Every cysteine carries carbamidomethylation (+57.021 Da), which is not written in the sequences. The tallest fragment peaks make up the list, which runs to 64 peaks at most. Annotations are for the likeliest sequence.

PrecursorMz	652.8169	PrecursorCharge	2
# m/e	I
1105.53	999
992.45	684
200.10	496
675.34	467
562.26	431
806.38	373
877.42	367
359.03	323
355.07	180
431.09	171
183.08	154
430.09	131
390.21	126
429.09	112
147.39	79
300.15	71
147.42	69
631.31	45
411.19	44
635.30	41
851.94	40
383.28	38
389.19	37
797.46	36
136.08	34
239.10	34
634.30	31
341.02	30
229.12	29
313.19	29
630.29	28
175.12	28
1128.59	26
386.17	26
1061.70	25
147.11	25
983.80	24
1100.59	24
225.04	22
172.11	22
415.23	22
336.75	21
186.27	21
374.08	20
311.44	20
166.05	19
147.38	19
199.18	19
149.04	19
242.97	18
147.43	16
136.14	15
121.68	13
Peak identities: 172.11: a2; 175.12: y1; 183.08: b2-NH3; 200.10: b2; 229.12: LD internal; 300.15: LDA internal; 313.19: b3; 390.21: y3; 411.19: b4-NH3; 562.26: y5; 630.29: b6; 675.34: y6; 806.38: y7; 877.42: y8; 992.45: y9; 1105.53: y10
Rank 1: AQLDAMLGDSQR, probability 99%
PTMs: none
Formula: C52H89N17O20S
Bonds covered: 8 of 11
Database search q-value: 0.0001
Observed mass: 1303.619 Da
Stretches of unproven order: A1-Q2, G8-D9, S10-Q11

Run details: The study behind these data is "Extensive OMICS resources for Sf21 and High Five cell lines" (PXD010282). Organisms in this study: Spodoptera frugiperda and Trichoplusia ni. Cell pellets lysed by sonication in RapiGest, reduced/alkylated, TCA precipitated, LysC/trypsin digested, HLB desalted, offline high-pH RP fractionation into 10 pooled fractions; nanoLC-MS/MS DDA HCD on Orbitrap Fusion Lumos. Conditions of this sample: strain: High Five; material: cells; extract: tryptic peptides, high pH reversed-phase prefractionated; method: MaxQuant Andromeda peak list, HCD FTMS. For digestion, trypsin was used. The peak lists were processed by MaxQuant, which moves fragments of known charge to their 1+ m/z.